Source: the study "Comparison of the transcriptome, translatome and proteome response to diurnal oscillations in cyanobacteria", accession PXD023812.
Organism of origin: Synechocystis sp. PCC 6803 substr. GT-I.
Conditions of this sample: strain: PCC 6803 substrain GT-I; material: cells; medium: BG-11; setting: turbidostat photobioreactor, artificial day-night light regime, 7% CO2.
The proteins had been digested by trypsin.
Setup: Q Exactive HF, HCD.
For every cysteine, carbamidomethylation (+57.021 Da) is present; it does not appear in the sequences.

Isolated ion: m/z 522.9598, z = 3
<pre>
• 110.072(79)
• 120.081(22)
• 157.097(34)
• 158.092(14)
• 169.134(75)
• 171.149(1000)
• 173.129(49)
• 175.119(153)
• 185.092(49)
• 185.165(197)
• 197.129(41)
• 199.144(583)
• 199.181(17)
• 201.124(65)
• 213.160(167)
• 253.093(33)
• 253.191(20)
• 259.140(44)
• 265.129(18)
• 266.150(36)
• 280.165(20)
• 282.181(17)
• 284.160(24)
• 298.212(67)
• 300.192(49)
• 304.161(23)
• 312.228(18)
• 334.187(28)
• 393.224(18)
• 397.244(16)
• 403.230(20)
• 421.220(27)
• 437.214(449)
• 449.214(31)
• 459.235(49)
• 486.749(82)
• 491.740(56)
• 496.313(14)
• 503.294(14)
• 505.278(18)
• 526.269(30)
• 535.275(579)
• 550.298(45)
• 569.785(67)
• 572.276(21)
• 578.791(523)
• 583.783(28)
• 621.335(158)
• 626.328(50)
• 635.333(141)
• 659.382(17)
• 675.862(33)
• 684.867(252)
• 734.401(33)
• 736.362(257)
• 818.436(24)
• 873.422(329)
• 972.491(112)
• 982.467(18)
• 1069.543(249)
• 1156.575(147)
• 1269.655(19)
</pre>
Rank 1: VVVLSPVHDAFVER, 0.99
Formula: C72H115N19O20 | Calculated monoisotopic mass: 1565.8566 Da | Explained intensity: 94% | Cleavages seen: 13 of 13 | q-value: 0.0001 | Species: Synechocystis sp.
Peak labels:
m/z 175.12: y1
m/z 304.16: y2
m/z 403.23: y3
m/z 550.30: y4
m/z 621.34: y5
m/z 736.36: y6
m/z 873.42: y7
m/z 437.21: y7²⁺
m/z 972.49: y8
m/z 486.75: y8²⁺
m/z 1069.54: y9
m/z 535.28: y9²⁺
m/z 1156.58: y10
m/z 578.79: y10²⁺
m/z 1269.66: y11
m/z 635.33: y11²⁺
m/z 684.87: y12²⁺
m/z 734.40: y13²⁺
m/z 199.14: b2
m/z 298.21: b3
m/z 158.09: y1-NH3
m/z 526.27: y9-H2O²⁺
m/z 569.79: y10-H2O²⁺
m/z 626.33: y11-H2O²⁺
m/z 675.86: y12-H2O²⁺
m/z 171.15: a2
m/z 157.10: int. SP-CO
m/z 169.13: int. PV-CO
m/z 173.13: int. LS-CO
m/z 185.09: int. SP
m/z 185.17: int. VL-CO
m/z 197.13: int. PV
m/z 201.12: int. LS
m/z 213.16: int. VL
m/z 253.09: int. HD
m/z 266.15: int. SPV-H2O
m/z 282.18: int. VLS-H2O
m/z 284.16: int. SPV
m/z 300.19: int. VLS
m/z 312.23: int. VVL
m/z 334.19: int. PVH
m/z 397.24: int. VLSP
m/z 421.22: int. SPVH
m/z 449.21: int. PVHD
m/z 110.07: Imm-H
m/z 120.08: Imm-F